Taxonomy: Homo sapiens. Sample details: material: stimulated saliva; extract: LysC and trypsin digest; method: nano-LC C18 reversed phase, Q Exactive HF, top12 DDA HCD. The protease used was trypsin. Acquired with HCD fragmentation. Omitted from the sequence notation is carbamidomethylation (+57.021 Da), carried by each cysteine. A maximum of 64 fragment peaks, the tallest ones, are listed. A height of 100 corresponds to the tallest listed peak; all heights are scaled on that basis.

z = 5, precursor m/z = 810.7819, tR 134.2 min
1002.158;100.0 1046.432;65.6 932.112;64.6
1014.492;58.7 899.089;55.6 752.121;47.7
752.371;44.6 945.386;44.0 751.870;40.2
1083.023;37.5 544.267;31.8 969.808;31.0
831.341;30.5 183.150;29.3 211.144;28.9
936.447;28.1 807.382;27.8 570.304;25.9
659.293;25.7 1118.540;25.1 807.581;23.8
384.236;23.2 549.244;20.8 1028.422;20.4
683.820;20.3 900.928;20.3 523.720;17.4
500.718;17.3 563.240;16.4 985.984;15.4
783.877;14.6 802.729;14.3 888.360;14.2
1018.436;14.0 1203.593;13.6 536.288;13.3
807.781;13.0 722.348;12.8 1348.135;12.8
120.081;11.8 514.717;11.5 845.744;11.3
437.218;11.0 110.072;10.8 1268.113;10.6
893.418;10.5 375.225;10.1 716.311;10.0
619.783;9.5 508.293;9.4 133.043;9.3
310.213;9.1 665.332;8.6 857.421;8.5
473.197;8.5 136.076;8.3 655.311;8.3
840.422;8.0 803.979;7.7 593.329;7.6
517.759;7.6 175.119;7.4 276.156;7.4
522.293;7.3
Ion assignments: 175.119 (y1), 570.304 (y4), 655.311 (y11++), 683.820 (y12++), 783.877 (y14++), 900.928 (y16++), 936.447 (y17++), 985.984 (y18++), 1014.492 (y19++), 1083.023 (y20++), 722.348 (y20+++), 1118.540 (y21++), 1203.593 (y23++), 802.729 (y23+++), 1268.113 (y24++), 845.744 (y24+++), 1348.135 (y25++), 899.089 (y25+++), 932.112 (y26+++), 969.808 (y27+++), 1002.158 (y28+++), 384.236 (b4), 544.267 (b5), 659.293 (b6), 716.311 (b7), 831.341 (b8), 888.360 (b9), 945.386 (b10), 473.197 (b10++), 1046.432 (b11), 523.720 (b11++), 517.759 (y9-H2O++), 1028.422 (b11-H2O), 514.717 (b11-H2O++), 563.240 (b12-H2O++), 619.783 (b13-H2O++), 1018.436 (a11), 807.382 (precursor-NH3^5), 183.150 (PL-CO internal), 211.144 (PL internal), 310.213 (PLV internal), 110.072 (imm. H), 120.081 (imm. F), 133.043 (imm. C(cam)), 807.581 (precursor-NH3^5 isotope), 807.781 (precursor-NH3^5 2nd isotope)
Sequence: RGGICN(+0.98)GDGGTPLVCEGLAHGVASFSLGPCGRGPDFFTR
Reliability: 0.99
PTMs: deamidation on N6
Calculated monoisotopic mass: 4048.8731 Da
Backbone bonds with an ion: 24 of 38
Protein match: Azurocidin (AZU1, P20160)
Measured neutral mass: 4048.873 Da
Order not shown by the fragments: R1-I4, G17-L18, S24-F25, S26-L27, P29-D35, F36-T38